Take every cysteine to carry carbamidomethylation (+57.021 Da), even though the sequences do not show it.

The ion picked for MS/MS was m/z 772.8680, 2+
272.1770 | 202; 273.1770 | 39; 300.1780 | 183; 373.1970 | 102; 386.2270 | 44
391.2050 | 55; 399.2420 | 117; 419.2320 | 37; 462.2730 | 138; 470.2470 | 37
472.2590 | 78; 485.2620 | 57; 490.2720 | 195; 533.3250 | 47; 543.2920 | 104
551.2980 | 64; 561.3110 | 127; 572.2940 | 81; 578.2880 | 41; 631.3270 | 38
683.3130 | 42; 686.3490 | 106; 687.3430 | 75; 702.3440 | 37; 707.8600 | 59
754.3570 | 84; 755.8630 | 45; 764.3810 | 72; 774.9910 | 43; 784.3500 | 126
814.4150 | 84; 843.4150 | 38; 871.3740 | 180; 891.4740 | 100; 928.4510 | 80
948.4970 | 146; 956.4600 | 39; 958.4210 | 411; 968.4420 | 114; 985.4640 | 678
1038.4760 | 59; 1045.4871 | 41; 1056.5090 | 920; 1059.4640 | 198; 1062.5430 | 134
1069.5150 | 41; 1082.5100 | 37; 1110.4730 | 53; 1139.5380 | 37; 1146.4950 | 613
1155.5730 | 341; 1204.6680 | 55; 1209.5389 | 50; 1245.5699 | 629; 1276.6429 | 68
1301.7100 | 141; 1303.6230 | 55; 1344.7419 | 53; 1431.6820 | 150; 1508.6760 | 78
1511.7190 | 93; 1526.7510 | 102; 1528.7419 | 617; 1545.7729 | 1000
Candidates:
* LWVSTSSTSYEER - very strong, 99%
Elemental formula: C67H101N17O25
Monoisotopic mass: 1543.7155 Da
Matched intensity: 27%
Fragment assignments:
- 1245.5699: y11
- 1146.4950: y10
- 958.4210: y8
- 272.1770: a2
- 1059.4640: y9
- 300.1780: b2
- 871.3740: y7
- 784.3500: y6
- 399.2420: b3
- 683.3130: y5
Further peaks fit a co-eluting peptide: AATFVAGNQNWNPR (2+, m/z 773.38): b5 490.2720, y4 572.2940, y8 985.4640, y9 1056.5090, y10 1155.5730

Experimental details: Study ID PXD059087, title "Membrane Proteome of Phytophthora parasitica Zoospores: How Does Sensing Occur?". Sample from Phytophthora nicotianae. The study asks which membrane proteins of Phytophthora parasitica zoospores could mediate environmental sensing, and whether they are polarized between flagella and cell body. Flagella and cell bodies were separated by vortexing, enriched for membrane proteins, gel-fractionated into bands and analysed by label-free LC-MS/MS in four biological replicates per fraction. The sample: material: zoospore flagella membrane fraction; time: zoospore stage; medium: V8 liquid medium, then 2% water agar for 7 days, zoospores released in water; extract: membrane-enriched (Mem-PER), SDS-PAGE gel band in-gel tryptic digest. The protease used was trypsin. These spectra were measured on timsTOF Pro.